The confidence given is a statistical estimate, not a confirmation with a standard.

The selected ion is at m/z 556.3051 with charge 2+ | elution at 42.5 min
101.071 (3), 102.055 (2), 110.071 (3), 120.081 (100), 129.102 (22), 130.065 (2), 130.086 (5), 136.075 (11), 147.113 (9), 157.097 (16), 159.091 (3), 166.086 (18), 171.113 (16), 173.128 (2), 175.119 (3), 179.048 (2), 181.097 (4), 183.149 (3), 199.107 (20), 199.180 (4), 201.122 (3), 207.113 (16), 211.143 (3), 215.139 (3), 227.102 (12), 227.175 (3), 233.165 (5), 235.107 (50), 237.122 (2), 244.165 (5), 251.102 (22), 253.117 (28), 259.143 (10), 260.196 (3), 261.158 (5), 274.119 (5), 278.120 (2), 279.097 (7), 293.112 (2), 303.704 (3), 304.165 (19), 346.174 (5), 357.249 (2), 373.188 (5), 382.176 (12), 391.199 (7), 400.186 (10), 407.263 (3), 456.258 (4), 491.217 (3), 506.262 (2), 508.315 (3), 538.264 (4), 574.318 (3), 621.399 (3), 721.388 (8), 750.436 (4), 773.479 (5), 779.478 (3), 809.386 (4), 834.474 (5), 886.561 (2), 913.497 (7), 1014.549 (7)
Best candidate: PTYEITFLK
Posterior probability: 0.99
Mods: none
Elemental formula: C54H82N10O15
Mass error: -0.4 ppm
Backbone bonds with an ion: 8 of 8
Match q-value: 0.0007
Peak labels:
147.113 y1+
260.196 y2+
407.263 y3+
508.315 y4+
621.399 y5+
750.436 y6+
913.497 y7+
1014.549 y8+
199.107 b2+
491.217 b4+
129.102 y1-H2O+
130.086 y1-NH3+
181.097 b2-H2O+
171.113 a2+
102.055 Imm-E
120.081 Imm-F
136.075 Imm-Y

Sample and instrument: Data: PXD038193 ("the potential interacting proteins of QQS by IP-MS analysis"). The sample material stems from Arabidopsis thaliana. Sample details: material: anthers; time: flower stage 12-15; genotype: QQS overexpression (35S:QQS-Flag); extract: anti-FLAG immunoprecipitation. Protease used: trypsin. The fragmentation method was HCD, and the measurements were made on LTQ.